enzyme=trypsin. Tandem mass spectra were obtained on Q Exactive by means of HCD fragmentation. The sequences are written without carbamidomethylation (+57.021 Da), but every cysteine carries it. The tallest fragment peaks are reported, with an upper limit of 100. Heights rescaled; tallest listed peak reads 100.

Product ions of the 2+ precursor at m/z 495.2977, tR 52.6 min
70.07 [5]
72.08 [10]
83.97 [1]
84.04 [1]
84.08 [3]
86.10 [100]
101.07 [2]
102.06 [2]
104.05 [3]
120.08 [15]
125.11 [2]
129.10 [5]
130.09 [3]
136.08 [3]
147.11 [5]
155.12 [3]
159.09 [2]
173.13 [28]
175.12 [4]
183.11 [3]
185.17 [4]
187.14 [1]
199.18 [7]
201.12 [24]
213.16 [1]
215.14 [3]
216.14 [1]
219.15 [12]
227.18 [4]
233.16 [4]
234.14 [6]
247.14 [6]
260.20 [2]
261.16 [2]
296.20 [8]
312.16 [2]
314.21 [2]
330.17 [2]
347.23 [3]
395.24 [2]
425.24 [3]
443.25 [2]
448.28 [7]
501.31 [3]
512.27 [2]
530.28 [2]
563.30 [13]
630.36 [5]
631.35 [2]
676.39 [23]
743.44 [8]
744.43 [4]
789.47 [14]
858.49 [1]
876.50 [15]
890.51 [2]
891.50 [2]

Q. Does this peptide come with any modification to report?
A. No, nothing to report.

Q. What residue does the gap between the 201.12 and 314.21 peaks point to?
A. A residue mass of 113.08, that of leucine or isoleucine (L/I), matches the observed gap of 113.09.

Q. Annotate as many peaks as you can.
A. 84.08 imm. K-NH3, 86.10 imm. L/I, 129.10 y1-H2O, 130.09 y1-NH3, 147.11 y1, 173.13 a2, 183.11 b2-H2O, 187.14 int TL-CO, 199.18 int IL-CO, 201.12 b2, 215.14 int TL, 216.14 y2-H2O, 227.18 int IL, 234.14 y2, 296.20 b3-H2O, 312.16 int LDT-H2O, 314.21 b3, 330.17 int LDT, 347.23 y3, 395.24 y7²⁺, 443.25 int ILDT, 448.28 y4, 563.30 y5, 676.39 y6, 789.47 y7, 858.49 y8-H2O, 876.50 y8

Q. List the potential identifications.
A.
  LSILDTLSK (confidence 99%)

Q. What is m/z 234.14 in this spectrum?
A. The signal at m/z 234.14 corresponds to y2, namely the last 2 residues (SK), charge 1+.

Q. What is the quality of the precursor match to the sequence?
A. The theoretical m/z is 495.2975, which gives an error of +0.4 ppm.